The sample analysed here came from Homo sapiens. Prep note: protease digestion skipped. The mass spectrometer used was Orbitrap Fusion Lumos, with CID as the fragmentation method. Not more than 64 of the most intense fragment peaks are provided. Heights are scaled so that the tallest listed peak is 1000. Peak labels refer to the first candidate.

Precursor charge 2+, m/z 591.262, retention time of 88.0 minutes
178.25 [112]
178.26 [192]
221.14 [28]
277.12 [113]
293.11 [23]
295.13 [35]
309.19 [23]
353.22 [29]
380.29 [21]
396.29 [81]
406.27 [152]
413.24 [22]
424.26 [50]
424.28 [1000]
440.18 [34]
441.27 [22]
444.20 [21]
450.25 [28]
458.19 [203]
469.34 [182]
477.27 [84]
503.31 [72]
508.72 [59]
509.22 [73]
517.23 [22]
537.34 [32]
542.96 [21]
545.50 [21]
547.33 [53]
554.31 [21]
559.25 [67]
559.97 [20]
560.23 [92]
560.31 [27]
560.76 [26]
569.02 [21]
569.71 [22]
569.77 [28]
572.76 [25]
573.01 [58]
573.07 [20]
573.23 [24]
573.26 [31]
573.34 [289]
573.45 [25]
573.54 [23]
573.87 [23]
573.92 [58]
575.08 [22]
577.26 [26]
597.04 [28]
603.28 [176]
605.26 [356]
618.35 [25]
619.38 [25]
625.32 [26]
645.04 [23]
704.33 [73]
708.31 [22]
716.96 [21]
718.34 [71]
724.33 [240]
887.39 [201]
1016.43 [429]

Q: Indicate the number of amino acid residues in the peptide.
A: Number of residues: 9.

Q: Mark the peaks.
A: y2 +EF 295.13, y3 +Y 458.19, y4 +F 605.26, y5 +I 718.34, b5 577.26, b6 +F 724.33, b7 +Y 887.39, b8 +E 1016.43, y2-H2O 277.12, y3-H2O 440.18, b5-H2O 559.25, b5-NH3 560.23

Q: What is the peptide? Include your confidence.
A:
- QYDGIFYEF [very high]

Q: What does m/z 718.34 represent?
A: m/z 718.34, ion y5, the last 5 residues (IFYEF), charge 1+.

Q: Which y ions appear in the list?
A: y2, y3, y4 and y5.